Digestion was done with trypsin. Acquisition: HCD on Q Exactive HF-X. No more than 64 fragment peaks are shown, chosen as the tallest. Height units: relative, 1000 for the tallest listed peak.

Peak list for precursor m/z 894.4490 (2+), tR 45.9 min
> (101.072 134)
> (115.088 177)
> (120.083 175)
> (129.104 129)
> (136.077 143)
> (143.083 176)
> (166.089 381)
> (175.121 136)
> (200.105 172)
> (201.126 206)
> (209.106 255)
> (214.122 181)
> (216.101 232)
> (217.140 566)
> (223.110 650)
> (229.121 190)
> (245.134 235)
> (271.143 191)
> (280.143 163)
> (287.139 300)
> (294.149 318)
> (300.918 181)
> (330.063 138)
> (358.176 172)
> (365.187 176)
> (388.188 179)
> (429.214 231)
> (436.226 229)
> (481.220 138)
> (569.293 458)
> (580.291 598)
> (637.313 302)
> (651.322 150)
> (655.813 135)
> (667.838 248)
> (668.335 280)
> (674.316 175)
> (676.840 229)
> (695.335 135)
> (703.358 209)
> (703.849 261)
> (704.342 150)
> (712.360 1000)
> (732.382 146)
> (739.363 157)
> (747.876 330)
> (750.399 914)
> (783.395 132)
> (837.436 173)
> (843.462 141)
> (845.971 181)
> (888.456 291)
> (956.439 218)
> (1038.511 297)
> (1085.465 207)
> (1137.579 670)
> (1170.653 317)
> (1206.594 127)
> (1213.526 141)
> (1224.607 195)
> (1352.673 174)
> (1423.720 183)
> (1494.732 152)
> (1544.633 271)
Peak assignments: b15++ 712.360; b8 750.399; b12 1137.579; y2 223.110; b6 580.291; b12++ 569.293; y1 166.089; b16++ 747.876; y3 294.149; b7 637.313; int. SQA 287.139; b11 1038.511; b14-H2O++ isotope 668.335; b15-NH3++ 703.849; b2 209.106; b14-H2O++ 667.838; int. SQ 216.101; int. NVSQ 429.214; y5 436.226; b14++ 676.840; b15-H2O++ 703.358; int. IS 201.126; b13 1224.607; int. NVG 271.143; b15 1423.720; int. NV 214.122; int. SSNV 388.188; int. AA-CO 115.088; int. AA 143.083; y4 365.187; F immonium 120.083; b14 1352.673; b9 837.436; int. SNVG 358.176; int. QA 200.105; b3 280.143; b16-NH3++ 739.363; y7 651.322; b8-H2O 732.382; b5 481.220; Q immonium 101.072; b17++ 783.395; b13-H2O 1206.594
ID: AHASNVGISSNVSQAAAGF, very high
Chemical formula: C75H118N24O27; Theoretical neutral mass: 1786.8598 Da; Precursor error: +13.2 ppm; Explained intensity: 74%; Bonds covered: 15 of 18; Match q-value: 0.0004; Source protein: Phosphoglycerate kinase (pgk, A0A9Q3SV66); Precursor neutral mass: 1786.883 Da